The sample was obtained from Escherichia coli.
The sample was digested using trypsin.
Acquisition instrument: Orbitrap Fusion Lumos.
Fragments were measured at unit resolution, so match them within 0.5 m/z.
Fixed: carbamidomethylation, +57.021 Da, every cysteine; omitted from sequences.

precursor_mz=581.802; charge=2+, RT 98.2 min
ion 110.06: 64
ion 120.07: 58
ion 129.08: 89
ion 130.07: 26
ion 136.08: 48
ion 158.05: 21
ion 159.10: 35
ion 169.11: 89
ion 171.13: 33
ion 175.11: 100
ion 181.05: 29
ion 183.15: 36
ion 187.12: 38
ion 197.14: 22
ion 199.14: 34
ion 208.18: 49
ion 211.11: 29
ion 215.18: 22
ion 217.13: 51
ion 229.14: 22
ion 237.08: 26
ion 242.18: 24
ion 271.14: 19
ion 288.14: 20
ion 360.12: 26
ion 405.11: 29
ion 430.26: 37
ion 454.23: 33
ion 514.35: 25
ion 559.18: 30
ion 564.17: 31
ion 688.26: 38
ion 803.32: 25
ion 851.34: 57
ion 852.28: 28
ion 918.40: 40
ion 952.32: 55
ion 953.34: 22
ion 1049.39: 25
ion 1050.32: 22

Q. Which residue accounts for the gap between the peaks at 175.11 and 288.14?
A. Difference 113.03, in line with leucine or isoleucine (L/I) (residue mass 113.08).

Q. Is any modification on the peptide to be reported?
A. No modification to report.

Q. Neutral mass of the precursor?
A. The calculation (m/z − 1.00728) × 2 returns 1161.589 Da.

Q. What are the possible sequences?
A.
1) LMDCELIIR: 99%

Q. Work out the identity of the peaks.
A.
* 158.05 = y1-NH3
* 175.11 = y1
* 217.13 = a2
* 271.14 = y2-NH3
* 288.14 = y2
* 360.12 = b3
* 514.35 = y4
* 803.32 = y6
* 918.40 = y7
* 1049.39 = y8

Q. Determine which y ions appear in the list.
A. y1, y2, y4, y6, y7 and y8.

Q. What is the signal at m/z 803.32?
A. Assignment for m/z 803.32: y6, i.e. the last 6 residues (CELIIR), charge 1+.

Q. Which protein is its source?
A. HTH-type transcriptional repressor CytR (cytR, P0ACN9), residues 326 to 334.

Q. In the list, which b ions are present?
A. b3.